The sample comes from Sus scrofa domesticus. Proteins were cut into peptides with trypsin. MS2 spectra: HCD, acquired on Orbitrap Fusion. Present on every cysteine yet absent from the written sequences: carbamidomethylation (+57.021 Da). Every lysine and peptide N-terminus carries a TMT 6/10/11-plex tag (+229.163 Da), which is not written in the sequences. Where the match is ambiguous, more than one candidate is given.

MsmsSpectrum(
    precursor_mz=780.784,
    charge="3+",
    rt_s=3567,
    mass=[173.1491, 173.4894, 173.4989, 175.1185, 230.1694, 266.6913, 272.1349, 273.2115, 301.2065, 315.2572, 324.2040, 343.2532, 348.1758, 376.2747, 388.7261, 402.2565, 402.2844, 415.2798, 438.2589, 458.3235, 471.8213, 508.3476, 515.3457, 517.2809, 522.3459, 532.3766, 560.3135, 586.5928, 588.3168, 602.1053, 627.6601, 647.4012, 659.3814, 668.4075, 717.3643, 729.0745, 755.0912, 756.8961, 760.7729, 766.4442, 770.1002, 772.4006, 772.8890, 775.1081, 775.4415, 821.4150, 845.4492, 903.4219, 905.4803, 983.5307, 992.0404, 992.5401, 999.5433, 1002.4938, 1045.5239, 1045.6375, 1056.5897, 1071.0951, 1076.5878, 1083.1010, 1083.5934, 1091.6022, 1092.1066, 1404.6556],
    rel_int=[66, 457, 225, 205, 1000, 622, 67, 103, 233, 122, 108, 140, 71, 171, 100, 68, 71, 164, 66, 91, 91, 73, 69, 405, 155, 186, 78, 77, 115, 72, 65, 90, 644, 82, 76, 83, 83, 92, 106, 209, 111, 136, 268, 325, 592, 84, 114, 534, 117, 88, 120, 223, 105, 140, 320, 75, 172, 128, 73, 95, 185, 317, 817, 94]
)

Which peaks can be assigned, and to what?
376.2747: y1
532.3766: y2
266.6913: y2^2
647.4012: y3
324.2040: y3^2
388.7261: y4^2
905.4803: y5
999.5433: y12^2
343.2532: b1
415.2798: b3^2
471.8213: b4^2
522.3459: b5^2
515.3457: y2-NH3
315.2572: a1
775.1081: precursor-NH3^3
230.1694: whole tag
775.4415: precursor-NH3^3 M+1

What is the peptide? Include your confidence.
1. IKELTYQTEEDRK (firm, 99%)
Apparently also in the isolation window: ATDAEADVASLNR (2+, m/z 781.40): y1 175.1185, b2 402.2565, b3 517.2809, y5 560.3135, b4 588.3168, y6 659.3814, b5 717.3643, y8 845.4492, b7 903.4219, b8 1002.4938, y10 1045.5239